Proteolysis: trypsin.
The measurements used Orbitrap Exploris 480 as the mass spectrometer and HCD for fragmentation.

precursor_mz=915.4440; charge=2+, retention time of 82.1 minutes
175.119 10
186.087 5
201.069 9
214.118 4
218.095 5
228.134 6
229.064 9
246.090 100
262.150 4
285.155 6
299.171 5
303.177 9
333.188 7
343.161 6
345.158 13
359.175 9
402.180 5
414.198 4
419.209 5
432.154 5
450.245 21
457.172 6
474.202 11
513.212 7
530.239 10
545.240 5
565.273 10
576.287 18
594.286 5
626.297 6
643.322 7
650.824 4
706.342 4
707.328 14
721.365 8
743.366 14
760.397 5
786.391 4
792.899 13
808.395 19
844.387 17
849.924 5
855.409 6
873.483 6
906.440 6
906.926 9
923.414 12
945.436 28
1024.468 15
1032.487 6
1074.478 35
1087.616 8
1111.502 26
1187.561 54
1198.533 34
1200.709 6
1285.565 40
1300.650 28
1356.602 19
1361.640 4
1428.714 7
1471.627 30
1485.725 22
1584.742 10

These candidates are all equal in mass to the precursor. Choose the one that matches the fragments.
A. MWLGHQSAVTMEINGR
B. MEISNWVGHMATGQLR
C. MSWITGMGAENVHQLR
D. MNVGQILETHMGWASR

Answer: D
The b and y ion matches total 2 for A, 2 for B, 2 for C and 22 for D.

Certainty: very strong
Peak labels: y1 (175.12), y2 (262.15), y3 (333.19), y5 (576.29), y6 (707.33), y7 (844.39), y8 (945.44), y9 (1074.48), y10 (1187.56), y10 2+ (594.29), y11 (1300.65), y11 2+ (650.82), y12 (1428.71), y13 (1485.73), y13 2+ (743.37), y14 2+ (792.90), y15 2+ (849.92), b2 (246.09), b3 (345.16), b4 (402.18), b5 (530.24), b6 (643.32), y12-NH3 2+ (706.34), b2-NH3 (229.06), b5-NH3 (513.21), b6-NH3 (626.30), a2 (218.10), precursor-H2O 2+ (906.44), precursor-NH3 2+ (906.93), GQ internal (186.09), NV internal (214.12), VGQ internal (285.16), GQI internal (299.17)
Probable co-eluting peptide: MNIDASSSTDSGVDFGAR, charge 2, m/z 915.40; its peaks: y3 (303.18), b3 (359.18), y4 (450.25), b4 (474.20), b5 (545.24), y5 (565.27), y7 (721.37), y8 (808.40), y9 (923.41), y10 (1024.47), y11 (1111.50), y12 (1198.53), y13 (1285.57), y14 (1356.60), y15 (1471.63)